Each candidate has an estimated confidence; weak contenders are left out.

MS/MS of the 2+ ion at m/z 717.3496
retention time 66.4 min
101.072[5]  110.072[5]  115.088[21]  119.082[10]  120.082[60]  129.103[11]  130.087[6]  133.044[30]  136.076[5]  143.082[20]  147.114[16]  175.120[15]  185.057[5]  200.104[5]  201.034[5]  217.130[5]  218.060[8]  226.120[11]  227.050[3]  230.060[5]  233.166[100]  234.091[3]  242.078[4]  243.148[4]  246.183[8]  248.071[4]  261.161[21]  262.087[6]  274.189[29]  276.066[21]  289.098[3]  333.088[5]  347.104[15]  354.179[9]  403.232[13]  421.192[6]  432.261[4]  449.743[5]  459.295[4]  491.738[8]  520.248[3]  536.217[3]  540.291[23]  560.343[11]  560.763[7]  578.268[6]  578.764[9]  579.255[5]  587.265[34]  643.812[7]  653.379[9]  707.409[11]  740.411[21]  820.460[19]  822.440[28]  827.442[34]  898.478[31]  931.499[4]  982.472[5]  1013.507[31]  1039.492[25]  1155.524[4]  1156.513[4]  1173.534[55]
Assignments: a(2) 233.166; immonium F 120.082; y(10) 1173.534; y(10)++ 587.265; y(7) 827.442; y(9) 1013.507; y(8) 898.478; immonium C(cam) 133.044; y(2) 274.189; y(4) 540.291; y(6) 740.411; b(2) 261.161; int C(cam)D 276.066; int C(cam)DA 347.104; y(1) 175.120; y(3) 403.232; y(5) 653.379; y(10)-NH3++ 578.764; y(11)++ 643.812; b(3) 421.192; y(10)-H2O++ 578.268; immonium H 110.072; y(8)++ 449.743; int C(cam)D-CO 248.071; b(2)-H2O 243.148; y(10)-NH3 1156.513; y(10)-H2O 1155.524; b(4) 536.217
Sequence: FIC(cam)DASSLHQ(deam)VR 99%
Formula: C61H96N18O20S
Monoisotopic mass: 1432.6769 Da
Matched intensity: 66%
Protein: Translational activator of cytochrome c oxidase 1 (TACO1, Q9BSH4)
Organism: Homo sapiens
Residues the ladder does not order: none

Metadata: The sample was taken from Homo sapiens. Sample conditions: method: Q Exactive, LC-MS/MS. Proteins were subjected to digestion with trypsin. Method used for fragmentation: HCD.